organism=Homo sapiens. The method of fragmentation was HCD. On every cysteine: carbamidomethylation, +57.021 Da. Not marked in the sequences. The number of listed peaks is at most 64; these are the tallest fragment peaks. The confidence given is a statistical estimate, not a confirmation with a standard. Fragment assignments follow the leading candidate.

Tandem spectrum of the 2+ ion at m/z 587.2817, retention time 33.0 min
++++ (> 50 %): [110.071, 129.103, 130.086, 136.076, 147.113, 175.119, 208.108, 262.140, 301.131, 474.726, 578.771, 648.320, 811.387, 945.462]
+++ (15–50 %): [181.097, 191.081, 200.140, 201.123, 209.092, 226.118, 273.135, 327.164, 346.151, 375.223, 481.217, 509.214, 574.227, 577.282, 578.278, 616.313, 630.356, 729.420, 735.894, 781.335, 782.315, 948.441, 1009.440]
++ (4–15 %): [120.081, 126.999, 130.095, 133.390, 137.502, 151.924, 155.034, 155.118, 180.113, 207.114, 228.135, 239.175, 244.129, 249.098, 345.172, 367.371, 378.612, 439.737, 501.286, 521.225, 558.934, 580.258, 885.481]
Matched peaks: y1+ = 147.113, y2+ = 262.140, y3+ = 375.223, y5+ = 577.282, y6+ = 648.320, y7+ = 811.387, y8+ = 948.441, y8++ = 474.726, b2+ = 226.118, y1-H2O+ = 129.103, y1-NH3+ = 130.086, y2-H2O+ = 244.129, b2-H2O+ = 208.108, b2-NH3+ = 209.092, b3-NH3+ = 346.151, b4-NH3+ = 509.214, b7-H2O+ = 781.335, b7-NH3+ = 782.315, b9-H2O+ = 1009.440, precursor-H2O++ = 578.278, precursor-NH3++ = 578.771, int. HY-CO = 273.135, int. HY = 301.131, immonium H = 110.071, immonium Y = 136.076
Potential peptides:
  QPHYASDLDK - almost certain
PTMs: none
Theoretical neutral mass: 1172.5462 Da
Species: Homo sapiens
Neutral mass: 1172.549 Da